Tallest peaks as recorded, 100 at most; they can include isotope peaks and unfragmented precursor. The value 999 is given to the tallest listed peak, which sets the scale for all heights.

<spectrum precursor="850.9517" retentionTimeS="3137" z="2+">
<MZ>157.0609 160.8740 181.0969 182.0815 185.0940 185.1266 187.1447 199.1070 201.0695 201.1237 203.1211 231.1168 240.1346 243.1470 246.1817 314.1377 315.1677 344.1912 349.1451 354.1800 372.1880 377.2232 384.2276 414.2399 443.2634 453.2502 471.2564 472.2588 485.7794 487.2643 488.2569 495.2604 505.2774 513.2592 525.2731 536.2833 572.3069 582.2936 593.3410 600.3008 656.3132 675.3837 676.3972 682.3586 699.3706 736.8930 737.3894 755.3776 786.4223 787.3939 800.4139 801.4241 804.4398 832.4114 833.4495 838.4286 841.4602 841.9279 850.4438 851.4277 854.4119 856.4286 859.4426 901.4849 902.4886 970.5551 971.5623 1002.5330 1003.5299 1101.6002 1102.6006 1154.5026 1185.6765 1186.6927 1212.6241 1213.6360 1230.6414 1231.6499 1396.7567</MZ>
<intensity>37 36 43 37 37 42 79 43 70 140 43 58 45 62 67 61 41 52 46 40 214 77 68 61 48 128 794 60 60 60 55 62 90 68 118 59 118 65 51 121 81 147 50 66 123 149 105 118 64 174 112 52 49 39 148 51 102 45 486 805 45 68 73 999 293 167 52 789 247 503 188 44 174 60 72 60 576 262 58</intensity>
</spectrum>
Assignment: DLK[+114.0429]EVTPEGLQMVK
Estimated confidence: secure, 99%
Precursor mass error: +4.3 ppm | Matched intensity: 65% | Bond coverage: 10 of 13 | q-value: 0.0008 | Neutral mass: 1699.889 Da
Interpreted peaks:
- internal TP-18, 181.0969
- internal TP, 199.1070
- a2, 201.1237
- internal MV-28, 203.1211
- internal MV, 231.1168
- y2, 246.1817
- internal K[+114.0429]E-28, 344.1912
- internal K[+114.0429]E-18, 354.1800
- internal K[+114.0429]E, 372.1880
- y3, 377.2232
- a3, 443.2634
- b3-18, 453.2502
- b3, 471.2564
- internal LQMV, 472.2588
- y4-17, 488.2569
- y4, 505.2774
- a4, 572.3069
- b4-18, 582.2936
- b4, 600.3008
- internal PEGLQM, 656.3132
- y6, 675.3837
- b5, 699.3706
- y12^2, 736.8930
- y12^2 isotope, 737.3894
- y7-18, 786.4223
- y7-17, 787.3939
- b6, 800.4139
- b6 isotope, 801.4241
- y7, 804.4398
- y8, 901.4849
- y8 isotope, 902.4886
- y9, 1002.5330
- y9 isotope, 1003.5299
- y10, 1101.6002
- y10 isotope, 1102.6006
- y11-18, 1212.6241
- y11-18 isotope, 1213.6360
- y11, 1230.6414
- y11 isotope, 1231.6499

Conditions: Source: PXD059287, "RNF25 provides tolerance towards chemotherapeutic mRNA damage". The sample was taken from Homo sapiens. Sample conditions: strain: HAP1; material: cells; dose: 5 µM; time: 4 hours; extract: diGly (ubiquitin remnant) peptide enrichment. Proteins were digested with trypsin. Acquisition details: instrument Q Exactive Plus, fragmentation HCD.